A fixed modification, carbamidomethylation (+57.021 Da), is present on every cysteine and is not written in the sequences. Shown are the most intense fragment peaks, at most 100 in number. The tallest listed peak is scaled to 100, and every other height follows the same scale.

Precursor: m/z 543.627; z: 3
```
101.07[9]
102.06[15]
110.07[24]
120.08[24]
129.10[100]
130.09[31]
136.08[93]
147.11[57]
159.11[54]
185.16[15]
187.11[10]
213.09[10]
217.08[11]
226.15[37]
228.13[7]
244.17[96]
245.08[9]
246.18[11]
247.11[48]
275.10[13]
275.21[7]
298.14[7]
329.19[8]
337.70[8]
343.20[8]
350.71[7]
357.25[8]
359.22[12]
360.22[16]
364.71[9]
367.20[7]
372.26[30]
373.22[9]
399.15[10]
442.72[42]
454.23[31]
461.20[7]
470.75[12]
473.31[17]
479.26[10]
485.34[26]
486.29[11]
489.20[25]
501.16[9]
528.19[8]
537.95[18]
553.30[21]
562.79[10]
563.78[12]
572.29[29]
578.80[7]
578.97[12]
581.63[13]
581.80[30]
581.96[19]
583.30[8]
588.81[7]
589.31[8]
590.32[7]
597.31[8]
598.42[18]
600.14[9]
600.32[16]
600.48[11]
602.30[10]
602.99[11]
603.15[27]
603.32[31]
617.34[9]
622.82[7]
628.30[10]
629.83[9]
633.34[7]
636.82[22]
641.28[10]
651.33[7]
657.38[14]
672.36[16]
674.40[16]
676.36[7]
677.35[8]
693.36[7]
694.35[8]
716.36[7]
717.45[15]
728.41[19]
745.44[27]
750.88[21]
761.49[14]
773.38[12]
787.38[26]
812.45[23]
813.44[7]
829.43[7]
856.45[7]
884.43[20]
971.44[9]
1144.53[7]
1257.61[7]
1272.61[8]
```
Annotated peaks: {"147.11": "y1 +K", "244.17": "y2 +P", "357.25": "y3 +L", "486.29": "y4 +E", "672.36": "y6 +AD", "787.38": "y7 +D", "884.43": "y8 +P", "442.72": "y8^2", "677.35": "y12^2", "750.88": "y13^2 +F", "674.40": "b5", "337.70": "b5^2", "745.44": "b6 +A", "373.22": "b6^2", "479.26": "b8^2 +PD", "572.29": "b10^2 +AD", "1272.61": "b11 +E", "636.82": "b11^2", "693.36": "b12^2 +L", "129.10": "y1-18", "130.09": "y1-17", "226.15": "y2-18", "583.30": "y5-18", "657.38": "b5-17", "329.19": "b5-17^2", "728.41": "b6-17", "364.71": "b6-17^2", "470.75": "b8-17^2", "563.78": "b10-17^2", "628.30": "b11-17^2", "537.95": "precursor-17^3", "298.14": "internal EAP", "399.15": "internal PDAD", "528.19": "internal PDADE", "641.28": "internal PDADEL", "102.06": "imm E", "120.08": "imm F"}
Rank 1: KFRLEAPDADELPK (secure, 99%)
Mods: none; Formula: C73H117N19O23; Calculated mass: 1627.8570 Da; Source protein: Aconitate hydratase, mitochondrial (ACO2, Q99798); Residues: 521-534; Species: Homo sapiens; Measured neutral mass: 1627.859 Da; Order taken from the database: R3-E5, A9-D10

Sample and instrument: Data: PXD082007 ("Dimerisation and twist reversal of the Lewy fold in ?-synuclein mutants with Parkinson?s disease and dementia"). The biological material was derived from Homo sapiens. The sample: material: brain; extract: sarkosyl-insoluble fraction; clinical group: Parkinson's disease; method: label-free LC-MS/MS, Q Exactive Plus. enzyme=trypsin. These are HCD spectra.